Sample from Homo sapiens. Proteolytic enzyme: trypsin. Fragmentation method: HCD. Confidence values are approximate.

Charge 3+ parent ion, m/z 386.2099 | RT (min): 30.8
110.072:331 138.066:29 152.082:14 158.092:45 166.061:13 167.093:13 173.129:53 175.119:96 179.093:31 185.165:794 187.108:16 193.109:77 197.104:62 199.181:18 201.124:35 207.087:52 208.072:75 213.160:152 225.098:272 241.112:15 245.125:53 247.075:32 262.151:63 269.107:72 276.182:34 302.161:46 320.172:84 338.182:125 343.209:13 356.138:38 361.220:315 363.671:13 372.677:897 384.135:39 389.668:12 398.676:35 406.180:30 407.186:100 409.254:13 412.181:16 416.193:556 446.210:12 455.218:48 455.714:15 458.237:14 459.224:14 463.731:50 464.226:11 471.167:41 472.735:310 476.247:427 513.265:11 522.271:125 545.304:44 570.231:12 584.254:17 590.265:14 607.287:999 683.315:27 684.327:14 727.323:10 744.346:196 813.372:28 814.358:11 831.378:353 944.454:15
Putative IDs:
- LVLSHMDVSR	secure, 99%
Chemical formula: C49H85N15O15S; Intensity explained: 92%; Bond coverage: 9 of 9; Observed mass: 1155.608 Da
Identified fragments:
y1 175.119
y2 262.151
y3 361.220
y4 476.247
y5 607.287
y6 744.346
y6^2+ 372.677
y7 831.378
y7^2+ 416.193
y8 944.454
y8^2+ 472.735
y9^2+ 522.271
b2 213.160
y1-NH3 158.092
y2-NH3 245.125
y3-H2O 343.209
y4-H2O 458.237
y4-NH3 459.224
y5-NH3 590.265
y6-NH3 727.323
y6-H2O^2+ 363.671
y7-H2O 813.372
y7-NH3 814.358
y7-H2O^2+ 407.186
y8-H2O^2+ 463.731
y8-NH3^2+ 464.226
y9-H2O^2+ 513.265
a2 185.165
internal LS-CO 173.129
internal VS 187.108
internal SH-CO 197.104
internal LS 201.124
internal SH-H2O 207.087
internal SH 225.098
internal HM-CO 241.112
internal MD 247.075
internal HM 269.107
internal LSH-H2O 320.172
internal LSH 338.182
internal SHM 356.138
internal HMD 384.135
internal SHMD 471.167
imm(H) 110.072